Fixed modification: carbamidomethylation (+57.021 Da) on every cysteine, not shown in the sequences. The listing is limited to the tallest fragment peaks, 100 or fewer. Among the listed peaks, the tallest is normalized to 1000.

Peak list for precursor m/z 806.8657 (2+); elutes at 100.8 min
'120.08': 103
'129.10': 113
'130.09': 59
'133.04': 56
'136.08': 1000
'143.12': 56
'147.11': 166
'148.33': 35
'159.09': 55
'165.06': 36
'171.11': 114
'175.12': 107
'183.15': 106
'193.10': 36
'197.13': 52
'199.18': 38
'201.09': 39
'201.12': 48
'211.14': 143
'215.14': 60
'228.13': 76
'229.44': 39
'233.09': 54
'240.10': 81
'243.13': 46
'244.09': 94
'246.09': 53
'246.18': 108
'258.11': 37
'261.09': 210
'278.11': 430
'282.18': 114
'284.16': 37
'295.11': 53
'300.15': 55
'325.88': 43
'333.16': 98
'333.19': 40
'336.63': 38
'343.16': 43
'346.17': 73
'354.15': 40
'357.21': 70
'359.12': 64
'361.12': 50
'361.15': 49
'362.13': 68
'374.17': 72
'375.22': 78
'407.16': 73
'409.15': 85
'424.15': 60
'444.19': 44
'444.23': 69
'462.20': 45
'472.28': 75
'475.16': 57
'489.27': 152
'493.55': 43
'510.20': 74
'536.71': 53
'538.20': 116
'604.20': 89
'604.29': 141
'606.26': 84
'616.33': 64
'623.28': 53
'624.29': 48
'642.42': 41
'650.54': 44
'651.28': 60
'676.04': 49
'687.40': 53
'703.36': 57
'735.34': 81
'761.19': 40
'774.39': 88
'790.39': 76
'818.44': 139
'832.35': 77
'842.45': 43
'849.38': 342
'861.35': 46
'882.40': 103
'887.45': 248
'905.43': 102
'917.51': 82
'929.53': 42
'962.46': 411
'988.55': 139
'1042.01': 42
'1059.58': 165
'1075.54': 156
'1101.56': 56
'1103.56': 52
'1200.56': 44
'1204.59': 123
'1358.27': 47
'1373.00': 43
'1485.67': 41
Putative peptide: GGYMEIINMDNEVK - 90%
Mods: none
Formula: C68H109N17O24S2
Monoisotopic mass: 1611.7273 Da
Intensity explained: 45%
Backbone bonds with an ion: 11 of 13
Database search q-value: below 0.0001
Organism: Dicentrarchus labrax
Precursor neutral mass: 1611.717 Da
Residues the ladder does not order: G1-Y3
What each peak is: y1-H2O 129.10, y1-NH3 130.09, immonium Y 136.08, y1 147.11, y2 246.18, b3 278.11, y3-H2O 357.21, internal DNE 359.12, internal NMD 361.12, internal MEI 374.17, y3 375.22, b4 409.15, internal YME 424.15, internal NMDN 475.16, y4 489.27, a5 510.20, b5 538.20, y5 604.29, b6 651.28, y6 735.34, y7-NH3 832.35, y7 849.38, y8 962.46, y9 1075.54, y10 1204.59

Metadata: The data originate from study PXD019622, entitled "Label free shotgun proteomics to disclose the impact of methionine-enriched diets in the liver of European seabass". Sampled organism(s): Dicentrarchus labrax. Sample conditions: material: liver; time: 85 days of feeding. Protein digestion was performed with trypsin. The instrument used was Q Exactive.